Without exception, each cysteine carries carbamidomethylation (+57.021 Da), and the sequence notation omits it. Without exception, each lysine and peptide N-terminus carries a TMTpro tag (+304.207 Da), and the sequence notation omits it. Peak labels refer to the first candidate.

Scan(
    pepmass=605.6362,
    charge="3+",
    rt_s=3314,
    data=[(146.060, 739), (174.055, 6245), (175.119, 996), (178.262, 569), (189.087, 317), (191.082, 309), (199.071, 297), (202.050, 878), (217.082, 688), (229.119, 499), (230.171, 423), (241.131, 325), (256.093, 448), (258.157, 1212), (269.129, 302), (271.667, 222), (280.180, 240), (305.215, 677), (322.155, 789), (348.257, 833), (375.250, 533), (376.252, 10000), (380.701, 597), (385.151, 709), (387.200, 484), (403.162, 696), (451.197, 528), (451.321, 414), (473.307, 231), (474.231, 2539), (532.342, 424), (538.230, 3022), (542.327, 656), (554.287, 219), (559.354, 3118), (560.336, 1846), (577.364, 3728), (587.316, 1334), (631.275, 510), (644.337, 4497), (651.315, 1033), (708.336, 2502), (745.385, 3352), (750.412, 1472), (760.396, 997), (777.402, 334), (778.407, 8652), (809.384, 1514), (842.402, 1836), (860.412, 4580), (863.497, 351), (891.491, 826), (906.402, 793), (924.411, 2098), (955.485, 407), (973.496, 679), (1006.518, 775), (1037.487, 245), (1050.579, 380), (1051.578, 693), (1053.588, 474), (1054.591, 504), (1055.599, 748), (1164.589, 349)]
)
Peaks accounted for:
175.119 → y1
322.155 → y2
451.197 → y3
538.230 → y4
651.315 → y5
708.336 → y6
809.384 → y7
924.411 → y8
1037.487 → y9
376.252 → b1
473.307 → b2
560.336 → b3
778.407 → b4
891.491 → b5
1006.518 → b6
1164.589 → b8
258.157 → y2-CH4SO
387.200 → y3-CH4SO
474.231 → y4-CH4SO
587.316 → y5-CH4SO
644.337 → y6-CH4SO
745.385 → y7-CH4SO
860.412 → y8-CH4SO
906.402 → y8-H2O
973.496 → y9-CH4SO
542.327 → b3-H2O
760.396 → b4-H2O
348.257 → a1
532.342 → a3
750.412 → a4
863.497 → a5
189.087 → internal DT-CO
199.071 → internal DT-H2O
217.082 → internal DT
229.119 → internal ID
385.151 → internal PSW(+31.99)-H2O
403.162 → internal PSW(+31.99)
631.275 → internal PSW(+31.99)ID
305.215 → cleaved tag
Likeliest peptide: APSW(+31.99)IDTGLSEM(+15.99)R [good, 90%]
Modifications: dioxidation on W4 and oxidation on M12; Precursor error: +1.5 ppm; Explained intensity: 72%; Bond coverage: 12 of 12; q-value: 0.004; Source protein: Alpha-crystallin B chain (Cryab, P23927); Protein positions: 57-69; Protein's organism: Mus musculus; Neutral mass: 1813.887 Da

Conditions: The biological material was derived from Mus musculus. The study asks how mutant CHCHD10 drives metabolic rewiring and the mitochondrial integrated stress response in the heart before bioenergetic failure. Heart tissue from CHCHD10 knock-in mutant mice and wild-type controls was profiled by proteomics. The digesting enzyme was trypsin. These are HCD spectra acquired on Orbitrap Fusion Lumos.